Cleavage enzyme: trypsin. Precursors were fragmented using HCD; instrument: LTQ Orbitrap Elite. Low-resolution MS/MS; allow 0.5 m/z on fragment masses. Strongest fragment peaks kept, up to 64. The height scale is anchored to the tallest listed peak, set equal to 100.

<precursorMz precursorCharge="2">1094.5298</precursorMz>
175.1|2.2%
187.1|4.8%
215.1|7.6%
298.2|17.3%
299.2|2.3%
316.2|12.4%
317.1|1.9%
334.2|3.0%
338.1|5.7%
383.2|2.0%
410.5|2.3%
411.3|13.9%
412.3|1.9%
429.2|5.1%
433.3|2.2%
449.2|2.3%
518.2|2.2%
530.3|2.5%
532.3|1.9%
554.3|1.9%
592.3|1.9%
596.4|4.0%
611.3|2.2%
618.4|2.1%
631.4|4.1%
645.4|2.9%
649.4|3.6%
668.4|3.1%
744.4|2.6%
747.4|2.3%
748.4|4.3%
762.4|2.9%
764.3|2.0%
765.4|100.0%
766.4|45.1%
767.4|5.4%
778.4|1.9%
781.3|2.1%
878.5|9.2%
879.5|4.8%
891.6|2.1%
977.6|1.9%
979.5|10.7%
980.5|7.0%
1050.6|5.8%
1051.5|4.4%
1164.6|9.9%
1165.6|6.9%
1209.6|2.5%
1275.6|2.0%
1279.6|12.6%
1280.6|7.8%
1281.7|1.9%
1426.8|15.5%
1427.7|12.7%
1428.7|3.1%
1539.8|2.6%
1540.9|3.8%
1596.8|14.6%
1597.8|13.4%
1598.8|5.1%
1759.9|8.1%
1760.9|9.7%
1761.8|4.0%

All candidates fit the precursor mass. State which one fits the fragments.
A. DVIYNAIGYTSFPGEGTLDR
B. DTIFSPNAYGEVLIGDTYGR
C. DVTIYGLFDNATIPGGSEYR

Which one? C, DVTIYGLFDNATIPGGSEYR. A count of matched b and y ions gives 3 for A, 5 for B and 22 for C.

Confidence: 99%
Labelled peaks: 175.1 (y1) | 338.1 (y2) | 554.3 (y4) | 611.3 (y5) | 668.4 (y6) | 765.4 (y7) | 878.5 (y8) | 979.5 (y9) | 1050.6 (y10) | 1164.6 (y11) | 1279.6 (y12) | 1426.8 (y13) | 1539.8 (y14) | 1596.8 (y15) | 1759.9 (y16) | 215.1 (b2) | 316.2 (b3) | 429.2 (b4) | 592.3 (b5) | 649.4 (b6) | 762.4 (b7) | 1209.6 (b11) | 449.2 (y3-H2O) | 747.4 (y7-H2O) | 748.4 (y7-NH3) | 298.2 (b3-H2O) | 411.3 (b4-H2O) | 631.4 (b6-H2O) | 744.4 (b7-H2O) | 891.6 (b8-H2O) | 187.1 (a2) | 766.4 (y7 M+1) | 879.5 (y8 M+1) | 980.5 (y9 M+1) | 1051.5 (y10 M+1) | 1165.6 (y11 M+1) | 1280.6 (y12 M+1) | 1427.7 (y13 M+1) | 1597.8 (y15 M+1) | 1760.9 (y16 M+1)